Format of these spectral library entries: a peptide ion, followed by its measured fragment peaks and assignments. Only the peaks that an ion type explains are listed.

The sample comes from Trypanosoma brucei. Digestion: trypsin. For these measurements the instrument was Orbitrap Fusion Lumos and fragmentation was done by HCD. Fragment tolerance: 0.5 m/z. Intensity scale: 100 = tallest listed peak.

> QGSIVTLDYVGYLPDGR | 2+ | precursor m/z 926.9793
[186.11:24] b2,
[232.17:89] y2,
[255.12:32] b3-H2O,
[273.16:33] b3,
[358.27:12] a4,
[368.22:33] b4-H2O,
[386.22:16] b4,
[427.28:15] y4-NH3,
[444.27:54] y4,
[445.23:14] y4 isotope,
[467.31:12] b5-H2O,
[468.31:15] b5-NH3,
[557.34:27] y5,
[569.34:14] b6-NH3,
[720.44:12] y6,
[777.50:64] y7,
[778.50:21] y7 isotope,
[876.60:31] y8,
[877.58:13] y8 isotope,
[918.20:20] precursor-H2O++,
[1039.56:56] y9,
[1040.55:36] y9 isotope,
[1154.62:63] y10,
[1155.60:40] y10 isotope,
[1267.72:43] y11,
[1268.72:29] y11 isotope,
[1368.78:100] y12,
[1369.75:82] y12 isotope,
[1467.87:51] y13,
[1468.85:51] y13 isotope
Est. probability: 99%

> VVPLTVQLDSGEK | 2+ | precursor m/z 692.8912
[129.28:26] y1-H2O,
[147.27:19] y1,
[171.29:57] a2,
[199.30:23] b2,
[333.30:15] y3,
[420.29:39] y4,
[535.33:23] y5,
[594.15:30] y11++,
[648.36:37] y6,
[759.39:24] y7-NH3,
[776.45:41] y7,
[777.43:13] y7 isotope,
[875.53:37] y8,
[876.54:15] y8 isotope,
[976.58:100] y9,
[977.56:45] y9 isotope,
[1089.65:30] y10,
[1090.61:17] y10 isotope,
[1186.71:37] y11,
[1187.72:23] y11 isotope
Est. probability: 99%